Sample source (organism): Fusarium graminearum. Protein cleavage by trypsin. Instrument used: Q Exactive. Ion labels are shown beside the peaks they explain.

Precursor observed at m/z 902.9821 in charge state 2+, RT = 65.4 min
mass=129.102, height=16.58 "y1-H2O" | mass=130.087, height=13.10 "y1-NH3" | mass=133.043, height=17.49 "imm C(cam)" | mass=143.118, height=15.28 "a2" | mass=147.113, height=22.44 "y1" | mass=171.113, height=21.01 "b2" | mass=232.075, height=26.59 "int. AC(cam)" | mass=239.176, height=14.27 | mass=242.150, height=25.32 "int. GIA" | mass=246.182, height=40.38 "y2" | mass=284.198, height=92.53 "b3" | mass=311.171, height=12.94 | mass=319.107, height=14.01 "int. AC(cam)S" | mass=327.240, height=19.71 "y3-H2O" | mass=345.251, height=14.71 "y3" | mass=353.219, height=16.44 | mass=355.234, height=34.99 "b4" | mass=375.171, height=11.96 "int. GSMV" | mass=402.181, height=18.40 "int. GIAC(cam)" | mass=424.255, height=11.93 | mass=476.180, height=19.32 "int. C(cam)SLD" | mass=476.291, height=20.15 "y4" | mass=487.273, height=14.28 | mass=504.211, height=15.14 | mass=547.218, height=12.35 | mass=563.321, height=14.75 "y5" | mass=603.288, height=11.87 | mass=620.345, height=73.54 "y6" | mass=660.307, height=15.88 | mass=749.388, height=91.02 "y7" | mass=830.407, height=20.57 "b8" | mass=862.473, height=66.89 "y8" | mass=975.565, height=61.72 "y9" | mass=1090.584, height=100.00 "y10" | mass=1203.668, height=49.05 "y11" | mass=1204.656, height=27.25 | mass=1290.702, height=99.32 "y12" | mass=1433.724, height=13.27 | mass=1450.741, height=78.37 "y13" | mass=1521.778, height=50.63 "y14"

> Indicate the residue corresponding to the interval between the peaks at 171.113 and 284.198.
The gap is 113.085, which matches leucine or isoleucine (L/I), residue mass 113.084.

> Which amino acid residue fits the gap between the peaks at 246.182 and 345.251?
With a residue mass of 99.068, valine (V) matches the gap of 99.069.

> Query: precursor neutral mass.
M = (m/z − 1.00728) × 2 = 1803.950 Da.

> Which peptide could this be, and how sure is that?
LGIAC(cam)SLDLIEGSMVVK
Conf.: 99%

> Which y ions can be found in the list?
y1, y2, y3, y4, y5, y6, y7, y8, y9, y10, y11, y12, y13 and y14.

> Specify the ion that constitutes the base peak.
Ion y10 is the peak at m/z 1090.584: the last 10 residues (DLIEGSMVVK), charge 1+.

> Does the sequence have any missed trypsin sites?
Missed sites: 0.